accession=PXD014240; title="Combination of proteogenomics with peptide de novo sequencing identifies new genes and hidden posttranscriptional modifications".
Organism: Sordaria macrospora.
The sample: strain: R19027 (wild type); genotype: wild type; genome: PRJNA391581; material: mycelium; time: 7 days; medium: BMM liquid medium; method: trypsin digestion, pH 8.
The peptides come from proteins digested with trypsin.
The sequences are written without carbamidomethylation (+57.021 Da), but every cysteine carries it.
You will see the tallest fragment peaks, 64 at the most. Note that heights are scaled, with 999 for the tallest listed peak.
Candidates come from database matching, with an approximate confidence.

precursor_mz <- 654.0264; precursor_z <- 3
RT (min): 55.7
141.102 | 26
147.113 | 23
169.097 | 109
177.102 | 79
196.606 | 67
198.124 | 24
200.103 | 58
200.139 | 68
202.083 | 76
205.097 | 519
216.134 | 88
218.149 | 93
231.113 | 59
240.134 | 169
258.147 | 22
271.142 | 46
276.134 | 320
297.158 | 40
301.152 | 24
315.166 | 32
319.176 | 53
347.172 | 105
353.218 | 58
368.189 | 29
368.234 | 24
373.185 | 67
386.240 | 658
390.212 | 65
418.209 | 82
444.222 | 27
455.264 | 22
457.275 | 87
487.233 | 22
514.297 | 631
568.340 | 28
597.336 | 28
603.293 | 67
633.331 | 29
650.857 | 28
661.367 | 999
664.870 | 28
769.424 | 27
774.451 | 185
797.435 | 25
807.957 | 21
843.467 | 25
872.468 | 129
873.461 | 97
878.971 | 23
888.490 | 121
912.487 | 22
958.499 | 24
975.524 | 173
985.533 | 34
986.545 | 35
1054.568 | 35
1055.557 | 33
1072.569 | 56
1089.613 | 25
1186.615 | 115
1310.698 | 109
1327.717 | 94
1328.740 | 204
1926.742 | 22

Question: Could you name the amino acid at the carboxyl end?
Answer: K, that is, lysine.

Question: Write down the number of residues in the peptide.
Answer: Number of residues: 21.

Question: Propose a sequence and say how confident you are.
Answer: FGAAASKPAALSNLFGAPAAK (very high)

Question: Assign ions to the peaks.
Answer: y7 = 661.367, y4 = 386.240, y6 = 514.297, b2 = 205.097, b3 = 276.134, y8 = 774.451, y10 = 975.524, internal-PAA = 240.134, b10 = 872.468, y9 = 888.490, b13 = 1186.615, y14-NH3 = 1310.698, internal-PA = 169.097, b4 = 347.172, y2 = 218.149, internal-SK = 216.134, y5 = 457.275, b5 = 418.209, a2 = 177.102, internal-SN = 202.083, y2-H2O = 200.139, internal-FGAP = 373.185, a5 = 390.212, internal-GAA = 200.103, internal-PAAL = 353.218, b12 = 1072.569, a4 = 319.176, internal-GAAA = 271.142, b12-H2O = 1054.568, b11 = 985.533, b12-NH3 = 1055.557, internal-LSN = 315.166, b7 = 633.331, internal-PA-CO = 141.102, internal-AAAS = 301.152, y10-NH3 = 958.499, internal-SK-H2O = 198.124, y1 = 147.113, b6-H2O = 487.233